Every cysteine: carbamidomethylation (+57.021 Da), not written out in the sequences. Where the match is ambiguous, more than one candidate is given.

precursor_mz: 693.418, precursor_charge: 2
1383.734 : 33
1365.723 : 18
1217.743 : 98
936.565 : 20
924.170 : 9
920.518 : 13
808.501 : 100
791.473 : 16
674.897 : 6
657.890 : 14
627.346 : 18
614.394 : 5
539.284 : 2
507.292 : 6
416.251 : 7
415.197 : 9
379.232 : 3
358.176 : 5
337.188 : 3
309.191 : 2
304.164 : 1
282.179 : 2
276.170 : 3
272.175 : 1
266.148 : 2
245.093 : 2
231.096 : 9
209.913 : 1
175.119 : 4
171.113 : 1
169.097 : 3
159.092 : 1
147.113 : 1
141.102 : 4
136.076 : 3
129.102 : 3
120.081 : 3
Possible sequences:
1. APPALQPPLAALAR - 0.99
Intensity explained: 65% | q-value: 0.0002 | Protein match: Acyl-coenzyme A oxidase (CHLRE_16g687350v5, A0A2K3CUM5) | Residues: 546-559 | Taxon: Chlamydomonas reinhardtii | Neutral mass: 1384.821 Da | Stretches of unproven order: L9-A13
Peaks accounted for: 808.50 [y8], 1217.74 [y12], 936.57 [y9], 791.47 [y8-NH3], 657.89 [y13++], 507.29 [int PPALQ], 614.39 [y6], 175.12 [y1], 141.10 [a2], 169.10 [b2], 379.23 [int PPAL], 337.19 [b4], 266.15 [b3], 282.18 [int PAL], 309.19 [a4]

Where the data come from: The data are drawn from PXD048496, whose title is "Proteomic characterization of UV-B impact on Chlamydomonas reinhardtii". In terms of species, the sample is from Chlamydomonas reinhardtii. Sample conditions: material: cells, membrane-enriched pellet; treatment: UV-B; time: 16 h; medium: High Salt Medium. Proteins were proteolysed with trypsin. Instrument = Q Exactive HF.